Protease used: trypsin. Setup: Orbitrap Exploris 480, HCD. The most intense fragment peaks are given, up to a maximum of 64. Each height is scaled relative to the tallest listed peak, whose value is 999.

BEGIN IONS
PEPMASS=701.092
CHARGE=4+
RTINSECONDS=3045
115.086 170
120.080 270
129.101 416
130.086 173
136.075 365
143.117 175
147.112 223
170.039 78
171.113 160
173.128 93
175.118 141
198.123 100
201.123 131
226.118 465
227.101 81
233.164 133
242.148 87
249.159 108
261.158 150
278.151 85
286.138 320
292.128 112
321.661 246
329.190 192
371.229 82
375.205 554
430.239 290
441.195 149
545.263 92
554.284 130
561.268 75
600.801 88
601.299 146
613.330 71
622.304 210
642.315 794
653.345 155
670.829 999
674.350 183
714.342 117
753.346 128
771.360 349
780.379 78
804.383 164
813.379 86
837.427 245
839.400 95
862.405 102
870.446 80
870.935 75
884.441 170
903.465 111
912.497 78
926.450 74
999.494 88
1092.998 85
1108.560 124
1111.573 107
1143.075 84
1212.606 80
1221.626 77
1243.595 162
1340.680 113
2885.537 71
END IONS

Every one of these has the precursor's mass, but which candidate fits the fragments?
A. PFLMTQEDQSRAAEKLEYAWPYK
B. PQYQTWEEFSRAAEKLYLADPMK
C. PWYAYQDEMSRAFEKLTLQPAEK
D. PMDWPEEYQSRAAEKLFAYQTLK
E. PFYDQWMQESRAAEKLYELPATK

B
b and y ions that find a matching peak: 1 for A, 13 for B, 1 for C, 2 for D and 1 for E.

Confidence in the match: firm
Ions assigned: 147.112 is y1 +K, 278.151 is y2 +M, 375.205 is y3 +P, 561.268 is y5 +AD, 674.350 is y6 +L, 837.427 is y7 +Y, 870.446 is y15^2, 999.494 is y17^2 +EE, 1143.075 is y19^2 +TW, 226.118 is b2 +PQ, 804.383 is b6, 862.405 is b14^2, 926.450 is b15^2 +K, 129.101 is y1-18, 130.086 is y1-17, 753.346 is b12-18^2, 198.123 is a2, 371.229 is int(EKL), 120.080 is F immonium, 136.075 is Y immonium